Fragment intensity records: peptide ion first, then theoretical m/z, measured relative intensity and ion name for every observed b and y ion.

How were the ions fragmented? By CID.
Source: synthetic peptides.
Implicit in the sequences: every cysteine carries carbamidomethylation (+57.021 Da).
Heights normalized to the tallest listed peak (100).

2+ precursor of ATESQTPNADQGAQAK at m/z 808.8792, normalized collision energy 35
302.135, 1 <b3>;
346.208, 5 <y3>;
389.167, 2 <b4>;
394.698, 1 <y8^2+>;
417.246, 3 <y4>;
474.267, 10 <y5>;
500.246, 2 <y10^2+>;
517.225, 6 <b5>;
550.770, 1 <y11^2+>;
602.326, 11 <y6>;
614.799, 1 <y12^2+>;
618.273, 26 <b6>;
658.315, 7 <y13^2+>;
715.326, 1 <b7>;
717.353, 11 <y7>;
722.837, 5 <y14^2+>;
788.390, 5 <y8>;
829.369, 1 <b8>;
900.406, 4 <b9>;
902.433, 2 <y9>;
999.485, 100 <y10>;
1015.433, 8 <b10>;
1100.533, 37 <y11>;
1143.491, 5 <b11>;
1200.513, 1 <b12>;
1228.592, 2 <y12>;
1271.550, 5 <b13>;
1315.624, 4 <y13>;
1399.608, 5 <b14>;
1444.666, 1 <y14>;
1470.646, 4 <b15>

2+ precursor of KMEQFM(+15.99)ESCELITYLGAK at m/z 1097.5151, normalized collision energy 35
388.255, 41 <y4>;
389.185, 11 <b3>;
517.244, 11 <b4>;
551.319, 37 <y5>;
594.230, 7 <b9^2+>;
652.366, 85 <y6>;
658.751, 9 <b10^2+>;
664.312, 13 <b5>;
692.345, 4 <y12^2+>;
715.293, 11 <b11^2+>;
765.451, 48 <y7>;
765.863, 48 <y13^2+>;
771.836, 14 <b12^2+>;
811.348, 11 <b6>;
822.359, 23 <b13^2+>;
839.397, 10 <y14^2+>;
878.535, 35 <y8>;
903.891, 13 <b14^2+>;
940.390, 39 <b7>;
960.433, 7 <b15^2+>;
967.947, 14 <y16^2+>;
1007.577, 22 <y9>;
1024.462, 18 <b17^2+>;
1027.422, 15 <b8>;
1033.468, 96 <y17^2+>;
1167.608, 41 <y10>;
1187.453, 6 <b9>;
1254.640, 100 <y11>;
1316.496, 19 <b10>;
1383.682, 50 <y12>;
1429.580, 29 <b11>;
1530.718, 46 <y13>;
1542.664, 77 <b12>;
1643.711, 16 <b13>;
1677.786, 27 <y14>;
1805.845, 21 <y15>;
1806.775, 21 <b14>;
1919.859, 19 <b15>;
1934.887, 5 <y16>;
1976.880, 4 <b16>

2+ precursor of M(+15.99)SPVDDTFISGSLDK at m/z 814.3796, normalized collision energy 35
235.075, 3 <b2>;
262.140, 1 <y2>;
332.127, 2 <b3>;
360.200, 1 <y7^2+>;
375.224, 3 <y3>;
431.196, 6 <b4>;
433.735, 1 <y8^2+>;
462.256, 5 <y4>;
484.258, 1 <y9^2+>;
519.277, 16 <y5>;
546.223, 9 <b5>;
599.285, 1 <y11^2+>;
606.309, 44 <y6>;
661.250, 7 <b6>;
697.346, 100 <y13^2+>;
719.393, 16 <y7>;
740.862, 2 <y14^2+>;
762.297, 6 <b7>;
866.462, 16 <y8>;
909.366, 6 <b8>;
967.509, 15 <y9>;
1022.450, 17 <b9>;
1082.536, 22 <y10>;
1109.482, 4 <b10>;
1166.503, 2 <b11>;
1197.563, 30 <y11>;
1253.535, 2 <b12>;
1296.632, 4 <y12>;
1366.620, 1 <b13>;
1393.685, 46 <y13>;
1480.717, 2 <y14>;
1481.646, 4 <b14>

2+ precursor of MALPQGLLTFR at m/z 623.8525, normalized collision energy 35
175.119, 1 <y1>;
203.085, 6 <b2>;
316.169, 16 <b3>;
322.187, 2 <y2>;
413.222, 1 <b4>;
417.745, 1 <y7^2+>;
423.235, 6 <y3>;
466.272, 100 <y8^2+>;
522.814, 37 <y9^2+>;
536.319, 8 <y4>;
541.280, 2 <b5>;
558.332, 1 <y10^2+>;
598.302, 1 <b6>;
649.403, 2 <y5>;
706.425, 8 <y6>;
711.386, 6 <b7>;
824.470, 5 <b8>;
834.483, 3 <y7>;
925.518, 2 <b9>;
931.536, 68 <y8>;
1044.620, 3 <y9>;
1072.586, 1 <b10>;
1115.657, 1 <y10>

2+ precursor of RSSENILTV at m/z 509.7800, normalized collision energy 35
219.134, 25 <y2>;
244.140, 1 <b2>;
331.172, 1 <b3>;
332.218, 7 <y3>;
344.175, 1 <b6^2+>;
400.717, 10 <b7^2+>;
445.302, 1 <y4>;
451.241, 100 <b8^2+>;
460.215, 3 <b4>;
559.345, 1 <y5>;
574.258, 2 <b5>;
687.342, 15 <b6>;
688.388, 5 <y6>;
775.420, 1 <y7>;
800.426, 49 <b7>;
862.452, 1 <y8>;
901.474, 8 <b8>

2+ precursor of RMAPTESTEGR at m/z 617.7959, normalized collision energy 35
175.119, 3 <y1>;
232.140, 70 <y2>;
275.135, 1 <y5^2+>;
279.147, 1 <b5^2+>;
288.149, 5 <b2>;
359.186, 11 <b3>;
361.183, 2 <y3>;
387.184, 1 <b7^2+>;
390.180, 2 <y7^2+>;
456.239, 3 <b4>;
462.231, 7 <y4>;
474.225, 6 <y9^2+>;
502.229, 3 <b9^2+>;
539.745, 18 <y10^2+>;
549.263, 57 <y5>;
557.286, 11 <b5>;
678.305, 6 <y6>;
686.329, 57 <b6>;
773.361, 13 <b7>;
779.353, 8 <y7>;
874.409, 16 <b8>;
876.406, 30 <y8>;
947.443, 23 <y9>;
1003.451, 100 <b9>;
1060.473, 30 <b10>;
1078.483, 41 <y10>

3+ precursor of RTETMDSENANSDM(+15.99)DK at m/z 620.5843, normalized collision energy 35
194.103, 1 <b3^2+>;
205.091, 1 <y3^2+>;
258.156, 1 <b2>;
262.140, 6 <y2>;
306.121, 1 <y5^2+>;
363.142, 3 <y6^2+>;
387.199, 4 <b3>;
398.661, 5 <y7^2+>;
409.175, 3 <y3>;
411.177, 5 <b7^2+>;
455.682, 13 <y8^2+>;
475.698, 14 <b8^2+>;
488.246, 8 <b4>;
520.203, 4 <y9^2+>;
524.202, 22 <y4>;
532.719, 29 <b9^2+>;
563.719, 4 <y10^2+>;
568.238, 100 <b10^2+>;
611.234, 31 <y5>;
619.287, 1 <b5>;
625.259, 1 <b11^2+>;
668.775, 17 <b12^2+>;
686.753, 2 <y12^2+>;
725.277, 61 <y6>;
726.289, 17 <b13^2+>;
734.314, 20 <b6>;
737.277, 1 <y13^2+>;
796.314, 15 <y7>;
799.807, 15 <b14^2+>;
801.798, 2 <y14^2+>;
821.346, 11 <b7>;
852.322, 2 <y15^2+>;
857.320, 17 <b15^2+>;
910.357, 16 <y8>;
950.388, 17 <b8>;
1039.400, 1 <y9>;
1064.431, 3 <b9>;
1126.432, 1 <y10>;
1135.468, 2 <b10>;
1241.459, 1 <y11>;
1249.511, 1 <b11>;
1598.606, 1 <b14>

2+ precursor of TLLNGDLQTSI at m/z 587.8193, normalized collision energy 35
215.139, 51 <b2>;
219.134, 3 <y2>;
320.182, 8 <y3>;
328.223, 30 <b3>;
442.266, 20 <b4>;
448.240, 13 <y4>;
499.287, 10 <b5>;
561.324, 100 <y5>;
614.314, 17 <b6>;
676.351, 4 <y6>;
727.398, 13 <b7>;
733.373, 20 <y7>;
847.416, 40 <y8>;
855.457, 33 <b8>;
956.505, 4 <b9>;
960.500, 75 <y9>;
1043.537, 5 <b10>;
1073.584, 1 <y10>

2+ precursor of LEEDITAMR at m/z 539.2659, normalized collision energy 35
175.119, 3 <y1>;
243.134, 37 <b2>;
296.168, 2 <y5^2+>;
306.159, 8 <y2>;
372.177, 9 <b3>;
377.197, 16 <y3>;
418.203, 3 <y7^2+>;
478.244, 50 <y4>;
482.724, 3 <y8^2+>;
487.203, 13 <b4>;
591.328, 15 <y5>;
600.288, 22 <b5>;
701.335, 7 <b6>;
706.355, 23 <y6>;
772.372, 4 <b7>;
835.398, 100 <y7>;
903.413, 3 <b8>;
964.440, 5 <y8>

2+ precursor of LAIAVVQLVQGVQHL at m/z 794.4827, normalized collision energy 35
269.161, 8 <y2>;
298.213, 1 <b3>;
369.250, 4 <b4>;
397.219, 10 <y3>;
447.264, 1 <y8^2+>;
468.318, 9 <b5>;
496.288, 16 <y4>;
511.293, 2 <y9^2+>;
553.309, 100 <y5>;
560.827, 1 <y10^2+>;
567.386, 11 <b6>;
610.362, 3 <y11^2+>;
681.368, 34 <y6>;
695.445, 19 <b7>;
702.422, 6 <y13^2+>;
728.935, 84 <b14^2+>;
737.941, 6 <y14^2+>;
780.436, 26 <y7>;
808.529, 25 <b8>;
893.520, 16 <y8>;
907.598, 60 <b9>;
1021.579, 17 <y9>;
1035.656, 74 <b10>;
1092.678, 21 <b11>;
1120.647, 18 <y10>;
1191.746, 24 <b12>;
1219.716, 5 <y11>;
1290.753, 3 <y12>;
1319.805, 9 <b13>;
1403.837, 1 <y13>;
1456.863, 1 <b14>

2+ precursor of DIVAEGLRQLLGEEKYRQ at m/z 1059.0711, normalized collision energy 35
303.178, 1 <y2>;
328.187, 1 <b3>;
399.224, 1 <b4>;
466.241, 7 <y3>;
491.769, 1 <b9^2+>;
528.266, 1 <b5>;
548.311, 1 <b10^2+>;
568.309, 2 <y9^2+>;
585.288, 2 <b6>;
594.336, 25 <y4>;
632.338, 1 <y10^2+>;
633.364, 1 <b12^2+>;
697.886, 1 <b13^2+>;
698.372, 2 <b7>;
710.389, 3 <y11^2+>;
723.378, 33 <y5>;
762.407, 1 <b14^2+>;
766.931, 2 <y12^2+>;
795.442, 56 <y13^2+>;
826.454, 3 <b15^2+>;
852.421, 5 <y6>;
854.473, 12 <b8>;
859.963, 4 <y14^2+>;
909.442, 20 <y7>;
945.016, 6 <y16^2+>;
982.532, 6 <b9>;
1001.558, 100 <y17^2+>;
1022.527, 16 <y8>;
1095.616, 8 <b10>;
1135.611, 13 <y9>;
1208.700, 16 <b11>;
1263.669, 15 <y10>;
1265.721, 8 <b12>;
1394.764, 33 <b13>;
1419.770, 1 <y11>;
1523.806, 28 <b14>;
1532.854, 1 <y12>;
1589.876, 1 <y13>;
1651.901, 6 <b15>;
1718.918, 1 <y14>;
1789.956, 1 <y15>;
1814.965, 3 <b16>;
1889.024, 1 <y16>;
1971.066, 1 <b17>

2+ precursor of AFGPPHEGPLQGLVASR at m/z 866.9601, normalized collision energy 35
262.151, 2 <y2>;
276.134, 4 <b3>;
333.188, 7 <y3>;
373.187, 2 <b4>;
397.185, 6 <b8^2+>;
422.256, 4 <y8^2+>;
432.257, 5 <y4>;
445.711, 1 <b9^2+>;
470.240, 2 <b5>;
499.293, 1 <y10^2+>;
502.253, 4 <b10^2+>;
545.341, 5 <y5>;
566.283, 1 <b11^2+>;
602.362, 17 <y6>;
607.299, 13 <b6>;
632.344, 19 <y12^2+>;
651.336, 21 <b13^2+>;
680.870, 8 <y13^2+>;
729.397, 100 <y14^2+>;
730.421, 22 <y7>;
736.341, 45 <b7>;
736.388, 45 <b15^2+>;
757.907, 99 <y15^2+>;
793.363, 11 <b8>;
831.442, 20 <y16^2+>;
843.505, 6 <y8>;
890.416, 2 <b9>;
940.557, 21 <y9>;
997.579, 93 <y10>;
1003.500, 12 <b10>;
1126.621, 37 <y11>;
1131.558, 11 <b11>;
1188.580, 3 <b12>;
1263.680, 17 <y12>;
1301.664, 8 <b13>;
1360.733, 25 <y13>;
1400.732, 11 <b14>;
1457.786, 4 <y14>;
1471.769, 9 <b15>;
1514.807, 1 <y15>;
1558.801, 8 <b16>

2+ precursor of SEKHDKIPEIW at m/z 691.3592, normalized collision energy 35
205.097, 6 <y1>;
217.082, 2 <b2>;
299.135, 2 <b5^2+>;
318.181, 8 <y2>;
345.177, 4 <b3>;
363.182, 1 <b6^2+>;
393.231, 1 <y6^2+>;
447.224, 4 <y3>;
450.745, 1 <y7^2+>;
468.251, 4 <b8^2+>;
482.236, 5 <b4>;
519.274, 12 <y8^2+>;
544.277, 28 <y4>;
589.314, 100 <b10^2+>;
597.263, 11 <b5>;
657.361, 15 <y5>;
725.358, 4 <b6>;
785.456, 7 <y6>;
838.442, 25 <b7>;
900.483, 6 <y7>;
935.495, 6 <b8>;
1037.542, 12 <y8>;
1064.537, 7 <b9>;
1165.636, 3 <y9>;
1177.621, 14 <b10>;
1294.679, 1 <y10>

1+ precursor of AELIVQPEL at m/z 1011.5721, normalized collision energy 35
314.171, 9 <b3>;
358.197, 13 <y3>;
427.255, 17 <b4>;
486.256, 17 <y4>;
526.324, 26 <b5>;
585.324, 7 <y5>;
654.382, 100 <b6>;
698.408, 3 <y6>;
751.435, 3 <b7>;
811.492, 4 <y7>;
880.477, 22 <b8>;
940.535, 1 <y8>